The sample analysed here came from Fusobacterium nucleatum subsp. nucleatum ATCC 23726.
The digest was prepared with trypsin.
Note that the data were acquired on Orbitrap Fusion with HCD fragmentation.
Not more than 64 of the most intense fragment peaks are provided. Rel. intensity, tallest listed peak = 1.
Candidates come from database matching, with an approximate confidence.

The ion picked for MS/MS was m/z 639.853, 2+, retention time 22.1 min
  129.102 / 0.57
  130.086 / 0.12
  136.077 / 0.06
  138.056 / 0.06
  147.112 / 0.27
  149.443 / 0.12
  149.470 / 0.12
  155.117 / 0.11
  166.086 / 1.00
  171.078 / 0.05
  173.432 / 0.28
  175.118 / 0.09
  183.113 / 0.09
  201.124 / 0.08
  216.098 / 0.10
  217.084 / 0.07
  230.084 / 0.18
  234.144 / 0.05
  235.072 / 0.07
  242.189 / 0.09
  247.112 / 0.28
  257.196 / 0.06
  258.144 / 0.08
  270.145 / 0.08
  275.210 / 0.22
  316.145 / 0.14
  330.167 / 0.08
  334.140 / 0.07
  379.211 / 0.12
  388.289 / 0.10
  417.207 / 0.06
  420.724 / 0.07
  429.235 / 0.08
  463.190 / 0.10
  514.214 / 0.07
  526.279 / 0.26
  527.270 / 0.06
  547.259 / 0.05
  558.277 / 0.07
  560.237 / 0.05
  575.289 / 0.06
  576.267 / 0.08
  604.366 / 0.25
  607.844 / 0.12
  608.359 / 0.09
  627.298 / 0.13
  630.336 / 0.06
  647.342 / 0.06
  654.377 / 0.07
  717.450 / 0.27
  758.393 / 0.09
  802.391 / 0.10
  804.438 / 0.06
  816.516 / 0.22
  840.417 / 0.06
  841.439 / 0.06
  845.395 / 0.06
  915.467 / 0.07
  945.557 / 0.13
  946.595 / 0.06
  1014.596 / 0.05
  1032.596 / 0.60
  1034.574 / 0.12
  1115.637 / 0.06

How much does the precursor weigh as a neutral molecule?
1277.691 Da, the result of (m/z minus 1.00728) times 2.

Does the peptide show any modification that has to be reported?
Affirmative: oxidation on M2.

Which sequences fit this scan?
#1 VM[Oxidation]SEVISEIKK: almost certain

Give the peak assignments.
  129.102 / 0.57 y1-H2O
  130.086 / 0.12 y1-NH3
  136.077 / 0.06 n/a
  138.056 / 0.06 n/a
  147.112 / 0.27 y1
  149.443 / 0.12 n/a
  149.470 / 0.12 n/a
  155.117 / 0.11 n/a
  166.086 / 1.00 n/a
  171.078 / 0.05 n/a
  173.432 / 0.28 n/a
  175.118 / 0.09 n/a
  183.113 / 0.09 b2-CH4SO
  201.124 / 0.08 n/a
  216.098 / 0.10 n/a
  217.084 / 0.07 n/a
  230.084 / 0.18 n/a
  234.144 / 0.05 n/a
  235.072 / 0.07 n/a
  242.189 / 0.09 n/a
  247.112 / 0.28 b2
  257.196 / 0.06 y2-H2O
  258.144 / 0.08 n/a
  270.145 / 0.08 b3-CH4SO
  275.210 / 0.22 y2
  316.145 / 0.14 n/a
  330.167 / 0.08 int(ISE)
  334.140 / 0.07 b3
  379.211 / 0.12 n/a
  388.289 / 0.10 y3
  417.207 / 0.06 n/a
  420.724 / 0.07 n/a
  429.235 / 0.08 int(SEVI)
  463.190 / 0.10 b4
  514.214 / 0.07 n/a
  526.279 / 0.26 n/a
  527.270 / 0.06 n/a
  547.259 / 0.05 n/a
  558.277 / 0.07 b10-NH3(2+)
  560.237 / 0.05 n/a
  575.289 / 0.06 n/a
  576.267 / 0.08 n/a
  604.366 / 0.25 y5
  607.844 / 0.12 n/a
  608.359 / 0.09 n/a
  627.298 / 0.13 n/a
  630.336 / 0.06 n/a
  647.342 / 0.06 n/a
  654.377 / 0.07 n/a
  717.450 / 0.27 y6
  758.393 / 0.09 n/a
  802.391 / 0.10 n/a
  804.438 / 0.06 n/a
  816.516 / 0.22 y7
  840.417 / 0.06 n/a
  841.439 / 0.06 n/a
  845.395 / 0.06 n/a
  915.467 / 0.07 n/a
  945.557 / 0.13 y8
  946.595 / 0.06 n/a
  1014.596 / 0.05 y9-H2O
  1032.596 / 0.60 y9
  1034.574 / 0.12 n/a
  1115.637 / 0.06 y10-CH4SO